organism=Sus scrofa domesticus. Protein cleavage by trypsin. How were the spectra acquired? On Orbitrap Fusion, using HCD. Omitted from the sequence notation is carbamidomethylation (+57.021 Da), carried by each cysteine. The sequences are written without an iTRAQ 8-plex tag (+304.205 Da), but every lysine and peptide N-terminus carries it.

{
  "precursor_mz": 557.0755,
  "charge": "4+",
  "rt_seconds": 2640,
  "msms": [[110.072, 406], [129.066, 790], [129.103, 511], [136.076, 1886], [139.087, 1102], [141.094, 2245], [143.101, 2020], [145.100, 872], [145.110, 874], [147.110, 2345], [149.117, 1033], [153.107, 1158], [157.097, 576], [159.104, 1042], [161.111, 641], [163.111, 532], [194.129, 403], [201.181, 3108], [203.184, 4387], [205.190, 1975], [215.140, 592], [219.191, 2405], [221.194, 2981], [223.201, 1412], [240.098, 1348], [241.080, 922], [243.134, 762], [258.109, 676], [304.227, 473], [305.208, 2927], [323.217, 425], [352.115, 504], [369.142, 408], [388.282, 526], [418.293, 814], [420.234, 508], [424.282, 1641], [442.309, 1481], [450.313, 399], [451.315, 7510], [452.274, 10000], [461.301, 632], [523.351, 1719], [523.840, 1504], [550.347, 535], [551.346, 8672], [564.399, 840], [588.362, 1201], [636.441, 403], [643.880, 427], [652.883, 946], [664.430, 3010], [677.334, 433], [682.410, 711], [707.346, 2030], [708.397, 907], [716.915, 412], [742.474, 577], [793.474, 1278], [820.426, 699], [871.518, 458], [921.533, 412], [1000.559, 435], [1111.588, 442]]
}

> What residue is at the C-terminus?
Lysine [K].

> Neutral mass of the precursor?
2224.273 Da, from (m/z − 1.00728) × 4.

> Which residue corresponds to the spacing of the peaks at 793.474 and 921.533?
The gap amounts to 128.059; the matching residue is glutamine (Q) at residue mass 128.059.

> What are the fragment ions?
451.315 → y1+ +K
442.309 → y2++ +K
523.840 → y3++ +Y
588.362 → y4++ +E
652.883 → y5++ +E
716.915 → y6++ +Q
452.274 → b1+ +F
551.346 → b2+ +V
664.430 → b3+ +L
793.474 → b4+ +E
921.533 → b5+ +Q
643.880 → y5-H2O++
708.397 → y6-NH3++
424.282 → a1+
523.351 → a2+
636.441 → a3+
215.140 → internal LE-CO
240.098 → internal EQ-H2O
243.134 → internal LE
258.109 → internal EQ
136.076 → Y immonium

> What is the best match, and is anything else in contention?
FVLEQEEYKK, high, 99%

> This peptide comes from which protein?
Myosin-4 (MYH4, Q9TV62), residues 497 to 506 (other genes whose proteins hold it: 33).